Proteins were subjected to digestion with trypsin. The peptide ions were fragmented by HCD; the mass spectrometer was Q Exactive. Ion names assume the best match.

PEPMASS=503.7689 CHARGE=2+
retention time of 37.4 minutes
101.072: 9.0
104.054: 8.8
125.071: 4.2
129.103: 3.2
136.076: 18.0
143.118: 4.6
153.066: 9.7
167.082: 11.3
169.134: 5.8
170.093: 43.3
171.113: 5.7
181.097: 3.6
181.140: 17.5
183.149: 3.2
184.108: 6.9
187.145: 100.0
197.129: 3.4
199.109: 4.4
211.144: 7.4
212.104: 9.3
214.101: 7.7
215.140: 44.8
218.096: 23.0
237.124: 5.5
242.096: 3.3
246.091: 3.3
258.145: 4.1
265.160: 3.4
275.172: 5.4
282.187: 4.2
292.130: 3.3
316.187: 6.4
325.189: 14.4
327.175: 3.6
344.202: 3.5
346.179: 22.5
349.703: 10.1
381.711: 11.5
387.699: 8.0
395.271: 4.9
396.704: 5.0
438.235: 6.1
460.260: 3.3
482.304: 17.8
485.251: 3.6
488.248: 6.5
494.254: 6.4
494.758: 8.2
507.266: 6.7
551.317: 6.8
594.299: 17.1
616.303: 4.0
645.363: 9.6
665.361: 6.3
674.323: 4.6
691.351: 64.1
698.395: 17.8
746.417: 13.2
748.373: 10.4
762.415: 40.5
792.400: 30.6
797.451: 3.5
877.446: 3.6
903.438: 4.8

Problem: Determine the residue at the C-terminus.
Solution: R (arginine).

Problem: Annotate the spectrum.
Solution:
y1 +R[Label:13C(6)] 181.14
y2 +Y 344.20
y3 +Y 507.27
y4 +S 594.30
y5 +P 691.35
y5++ 346.18
y6 +T 792.40
y6++ 396.70
b2 +TL 215.14
b3 +T 316.19
y2-NH3 327.18
y5-NH3 674.32
y6-H2O++ 387.70
b2-H2O 197.13
a2 187.15
internal TP-CO 171.11
internal TP-H2O 181.10
internal TP 199.11
imm Y 136.08

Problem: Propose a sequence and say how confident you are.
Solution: TLTPSYYR[Label:13C(6)]
Certainty: 99%
Not ruled out: none found

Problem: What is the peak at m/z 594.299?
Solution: The peak at m/z 594.299 is y4: the last 4 residues (SYYR), charge 1+.

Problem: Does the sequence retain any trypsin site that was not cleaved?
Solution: No.